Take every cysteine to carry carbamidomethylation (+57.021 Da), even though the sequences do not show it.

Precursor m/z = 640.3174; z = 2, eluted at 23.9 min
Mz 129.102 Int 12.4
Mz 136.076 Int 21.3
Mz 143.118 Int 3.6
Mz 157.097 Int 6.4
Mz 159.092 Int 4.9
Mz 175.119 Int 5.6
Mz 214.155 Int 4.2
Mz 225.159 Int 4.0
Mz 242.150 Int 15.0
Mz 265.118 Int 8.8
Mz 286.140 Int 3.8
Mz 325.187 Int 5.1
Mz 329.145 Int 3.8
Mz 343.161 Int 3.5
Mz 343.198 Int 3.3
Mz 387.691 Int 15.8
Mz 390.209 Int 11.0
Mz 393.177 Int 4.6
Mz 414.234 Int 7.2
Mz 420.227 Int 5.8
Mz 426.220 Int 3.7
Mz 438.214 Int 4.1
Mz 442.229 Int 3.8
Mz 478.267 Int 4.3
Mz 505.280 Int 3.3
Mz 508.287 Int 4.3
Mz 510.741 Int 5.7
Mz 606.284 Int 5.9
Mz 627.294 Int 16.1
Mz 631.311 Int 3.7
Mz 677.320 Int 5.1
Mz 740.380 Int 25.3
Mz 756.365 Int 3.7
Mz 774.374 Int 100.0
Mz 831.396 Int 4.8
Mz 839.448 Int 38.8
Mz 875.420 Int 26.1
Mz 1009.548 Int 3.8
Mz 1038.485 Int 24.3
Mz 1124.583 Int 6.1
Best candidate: AGIYTPATDSAGR [99%]
PTMs: none
Error: -0.1 ppm
Intensity explained: 59%
Bonds covered: 7 of 12
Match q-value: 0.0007
Residues whose order the peaks leave open: A1-I3, T8-D9, S10-G12
Ion assignments:
- imm. Y, 136.076
- y1, 175.119
- a3, 214.155
- b3, 242.150
- int. YT, 265.118
- y8++, 387.691
- y4, 390.209
- y9++, 438.214
- y10-H2O++, 510.741
- y6, 606.284
- parent-H2O++, 631.311
- y7, 677.320
- y8-H2O, 756.365
- y8, 774.374
- y9, 875.420
- y10, 1038.485

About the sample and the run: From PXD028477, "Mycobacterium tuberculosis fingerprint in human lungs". Species listed for the study: Homo sapiens and Mycobacterium tuberculosis H37Rv. Sample conditions: material: exhaled breath condensate; extract: total protein, trypsin digest. The peptides come from proteins digested with trypsin. Mass spectrometer: Q Exactive HF-X.